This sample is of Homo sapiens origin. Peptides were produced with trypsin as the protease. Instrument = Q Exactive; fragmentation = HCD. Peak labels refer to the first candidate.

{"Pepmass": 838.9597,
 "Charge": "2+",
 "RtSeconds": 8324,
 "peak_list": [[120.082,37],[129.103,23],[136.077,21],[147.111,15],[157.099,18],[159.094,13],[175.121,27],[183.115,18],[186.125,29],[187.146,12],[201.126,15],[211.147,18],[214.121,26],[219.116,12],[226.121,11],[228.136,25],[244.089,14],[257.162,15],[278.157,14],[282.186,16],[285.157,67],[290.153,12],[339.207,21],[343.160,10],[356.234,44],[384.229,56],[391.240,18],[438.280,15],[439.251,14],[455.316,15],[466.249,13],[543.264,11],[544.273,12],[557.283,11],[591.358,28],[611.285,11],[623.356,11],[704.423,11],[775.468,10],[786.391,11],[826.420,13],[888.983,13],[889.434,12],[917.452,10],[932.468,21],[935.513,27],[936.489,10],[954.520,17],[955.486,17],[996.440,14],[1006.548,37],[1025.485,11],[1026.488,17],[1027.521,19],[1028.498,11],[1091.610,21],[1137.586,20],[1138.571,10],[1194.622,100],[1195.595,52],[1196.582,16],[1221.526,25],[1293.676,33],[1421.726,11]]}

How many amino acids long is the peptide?
Its length is 17 residues.

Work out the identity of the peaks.
129.103 -> a2; 147.111 -> y1; 157.099 -> b2; 214.121 -> internal GVG; 228.136 -> internal VGA; 278.157 -> y2; 285.157 -> internal GVGA; 356.234 -> a5; 384.229 -> b5; 391.240 -> y3; 591.358 -> y5; 775.468 -> y7; 935.513 -> y8; 1006.548 -> y9; 1137.586 -> y10; 1194.622 -> y11; 1293.676 -> y12; 1421.726 -> y14

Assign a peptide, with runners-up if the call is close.
VGVGAVGMAC[Carbamidomethyl]AISILMK
ID confidence: very high, 99%

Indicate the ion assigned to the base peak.
You are looking at y11 at m/z 1194.622, which corresponds to the last 11 residues (GMACAISILMK), charge 1+.

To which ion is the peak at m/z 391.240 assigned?
Identity of m/z 391.240: y3 - the last 3 residues (LMK), charge 1+.

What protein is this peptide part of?
L-lactate dehydrogenase A chain (LDHA, P00338), residues 26 to 42.

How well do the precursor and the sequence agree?
With a calculated m/z of 838.9484, the error comes to +13.4 ppm.